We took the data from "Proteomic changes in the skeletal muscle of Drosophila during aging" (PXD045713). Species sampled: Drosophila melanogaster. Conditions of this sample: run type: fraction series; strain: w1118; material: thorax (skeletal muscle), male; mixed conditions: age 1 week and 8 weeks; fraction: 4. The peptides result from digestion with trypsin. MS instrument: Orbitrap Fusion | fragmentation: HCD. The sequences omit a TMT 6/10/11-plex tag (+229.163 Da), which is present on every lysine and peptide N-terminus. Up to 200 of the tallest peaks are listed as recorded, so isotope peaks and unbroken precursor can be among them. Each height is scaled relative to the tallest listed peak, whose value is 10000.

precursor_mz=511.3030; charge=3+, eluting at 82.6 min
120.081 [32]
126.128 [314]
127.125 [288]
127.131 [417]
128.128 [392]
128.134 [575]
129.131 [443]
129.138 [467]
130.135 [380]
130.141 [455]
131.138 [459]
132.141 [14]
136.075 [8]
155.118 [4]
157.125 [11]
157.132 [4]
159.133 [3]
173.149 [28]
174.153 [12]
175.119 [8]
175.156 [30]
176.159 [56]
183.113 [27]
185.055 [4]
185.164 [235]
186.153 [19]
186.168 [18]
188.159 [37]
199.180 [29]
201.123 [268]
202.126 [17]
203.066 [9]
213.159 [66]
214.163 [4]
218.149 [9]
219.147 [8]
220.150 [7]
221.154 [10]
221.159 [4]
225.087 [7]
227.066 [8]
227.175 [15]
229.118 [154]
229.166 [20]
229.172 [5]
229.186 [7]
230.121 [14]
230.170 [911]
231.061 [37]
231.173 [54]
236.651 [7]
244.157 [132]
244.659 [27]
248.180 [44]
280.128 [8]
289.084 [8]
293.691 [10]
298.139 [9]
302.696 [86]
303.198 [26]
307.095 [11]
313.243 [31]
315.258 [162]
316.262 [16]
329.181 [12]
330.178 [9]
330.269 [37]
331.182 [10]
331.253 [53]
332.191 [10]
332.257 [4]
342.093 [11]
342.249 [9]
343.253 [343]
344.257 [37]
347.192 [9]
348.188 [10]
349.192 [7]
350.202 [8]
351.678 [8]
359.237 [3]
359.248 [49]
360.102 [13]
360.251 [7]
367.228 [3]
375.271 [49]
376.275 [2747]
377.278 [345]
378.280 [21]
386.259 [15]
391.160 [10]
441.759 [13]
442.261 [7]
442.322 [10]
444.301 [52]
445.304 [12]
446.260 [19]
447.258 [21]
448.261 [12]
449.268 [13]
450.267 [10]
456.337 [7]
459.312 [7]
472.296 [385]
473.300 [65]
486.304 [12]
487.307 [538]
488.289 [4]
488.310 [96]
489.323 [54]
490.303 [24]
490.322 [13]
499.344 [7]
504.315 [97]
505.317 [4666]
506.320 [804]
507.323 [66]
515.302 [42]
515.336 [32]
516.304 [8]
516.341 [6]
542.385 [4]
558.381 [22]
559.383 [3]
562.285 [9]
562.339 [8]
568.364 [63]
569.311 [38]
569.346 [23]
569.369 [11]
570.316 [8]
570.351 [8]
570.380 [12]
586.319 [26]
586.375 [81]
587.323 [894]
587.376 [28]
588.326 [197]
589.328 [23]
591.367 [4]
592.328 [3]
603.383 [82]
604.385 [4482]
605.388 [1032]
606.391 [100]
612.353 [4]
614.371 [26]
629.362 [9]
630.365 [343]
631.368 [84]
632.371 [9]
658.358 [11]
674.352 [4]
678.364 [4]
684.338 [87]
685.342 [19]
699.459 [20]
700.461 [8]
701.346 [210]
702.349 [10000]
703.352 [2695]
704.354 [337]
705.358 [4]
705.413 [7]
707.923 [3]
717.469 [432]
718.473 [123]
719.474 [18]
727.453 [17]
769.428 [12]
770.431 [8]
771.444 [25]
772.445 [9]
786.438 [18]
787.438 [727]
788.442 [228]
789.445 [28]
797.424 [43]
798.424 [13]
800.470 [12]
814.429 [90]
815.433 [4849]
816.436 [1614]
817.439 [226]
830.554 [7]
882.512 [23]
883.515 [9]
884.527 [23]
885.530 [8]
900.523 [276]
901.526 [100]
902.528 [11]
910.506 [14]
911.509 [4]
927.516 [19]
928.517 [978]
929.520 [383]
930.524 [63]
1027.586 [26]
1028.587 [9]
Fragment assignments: 376.275: y1 +K, 505.317: y2 +E, 604.385: y3 +V, 302.696: y3 2+, 717.469: y4 +I, 359.237: y4 2+, 830.554: y5 +L, 343.253: b1 +L, 472.296: b2 +E, 587.323: b3 +D, 702.349: b4 +D, 815.433: b5 +L, 928.517: b6 +I, 1027.586: b7 +V, 359.248: y1-NH3, 487.307: y2-H2O, 488.289: y2-NH3, 244.157: y2-H2O 2+, 586.375: y3-H2O, 293.691: y3-H2O 2+, 699.459: y4-H2O, 586.319: y8-H2O 2+, 569.311: b3-H2O, 684.338: b4-H2O, 797.424: b5-H2O, 910.506: b6-H2O, 315.258: a1, 444.301: a2, 674.352: a4, 787.438: a5, 900.523: a6, 185.164: internal IV-CO, 199.180: internal LI-CO, 201.123: internal DL-CO, 203.066: internal DD-CO, 213.159: internal IV, 227.175: internal LI, 229.118: internal DL, 231.061: internal DD, 342.093: internal EDD-H2O, 360.102: internal EDD, 230.170: tag ion, 126.128: reporter, 127.125: reporter, 127.131: reporter, 128.128: reporter, 128.134: reporter, 129.131: reporter, 129.138: reporter, 130.135: reporter, 130.141: reporter, 131.138: reporter, 132.141: reporter 13C, 186.168: internal IV-CO 13C, 202.126: internal DL-CO 13C, 214.163: internal IV 13C, 231.173: tag ion 13C, 244.659: y2-H2O 2+ 13C, 303.198: y3 2+ 13C, 316.262: a1 13C, 344.257: b1 13C, 360.251: y1-NH3 13C, 377.278: y1 13C, 378.280: y1 13C2, 445.304: a2 13C, 473.300: b2 13C, 488.310: y2-H2O 13C, 506.320: y2 13C, 507.323: y2 13C2, 570.316: b3-H2O 13C, 587.376: y3-H2O 13C, 588.326: b3 13C, 589.328: b3 13C2, 605.388: y3 13C, 606.391: y3 13C2, 685.342: b4-H2O 13C, 700.461: y4-H2O 13C, 703.352: b4 13C, 704.354: b4 13C2, 705.358: b4 13C3, 718.473: y4 13C, 719.474: y4 13C2, 788.442: a5 13C, 789.445: a5 13C2, 798.424: b5-H2O 13C, 816.436: b5 13C, 817.439: b5 13C2, 901.526: a6 13C, 902.528: a6 13C2, 911.509: b6-H2O 13C, 929.520: b6 13C, 930.524: b6 13C2, 1028.587: b7 13C
ID: LEDDLIVEK (prob. 99%)
Mods: only the fixed ones; Molecular formula: C63[13C]8H120N12[15N]2O22; Calculated monoisotopic mass: 1530.8911 Da; Intensity explained: 95%; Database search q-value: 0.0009; Organism: Drosophila melanogaster; Neutral mass: 1530.887 Da; Order not shown by the fragments: none